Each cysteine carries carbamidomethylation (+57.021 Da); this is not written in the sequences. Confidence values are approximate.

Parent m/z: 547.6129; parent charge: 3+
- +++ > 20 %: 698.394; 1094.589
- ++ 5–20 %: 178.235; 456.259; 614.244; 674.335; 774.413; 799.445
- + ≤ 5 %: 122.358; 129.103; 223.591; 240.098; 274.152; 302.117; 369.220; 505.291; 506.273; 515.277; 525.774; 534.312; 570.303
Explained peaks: y6 (698.394), y7 +T (799.445), y9++ +PL (505.291), y1-H2O (129.103), b2-H2O (240.098), b6-H2O (614.244)
Leading candidate: QEESTGPLTPNSRPK
Reliability: weak, 60%
Not ruled out: something unlisted, weak, 40%
Observed mass: 1639.817 Da

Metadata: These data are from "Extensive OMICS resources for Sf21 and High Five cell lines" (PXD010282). Organisms in this study: Spodoptera frugiperda and Trichoplusia ni. Cleaved with trypsin. Fragment peaks have been charge-reduced to 1+ wherever their charge could be determined.